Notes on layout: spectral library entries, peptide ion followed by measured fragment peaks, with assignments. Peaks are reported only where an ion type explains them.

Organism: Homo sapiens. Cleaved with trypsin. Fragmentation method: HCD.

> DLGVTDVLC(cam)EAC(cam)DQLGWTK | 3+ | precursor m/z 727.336
147.1129 5 y1
159.0921 8 immonium W
201.1236 100 a2
229.1176 49 b2
244.0922 6 internal-DQ
248.1606 29 y2
258.1451 7 a3
286.1387 36 b3
290.0800 24 internal-C(cam)E
316.1487 11 internal-VTD
357.2133 10 a4
373.1731 6 internal-GVTD
385.2102 9 b4
434.2414 7 y3
486.2560 9 b5
491.2612 40 y4
604.3464 25 y5
700.3499 25 b7
715.3722 8 y6-NH3
732.4047 14 y6
813.4293 21 b8
847.4354 33 y7
1007.4465 59 y8
1078.4980 48 y9
1207.5514 35 y10
1367.5751 25 y11
Conf.: 0.99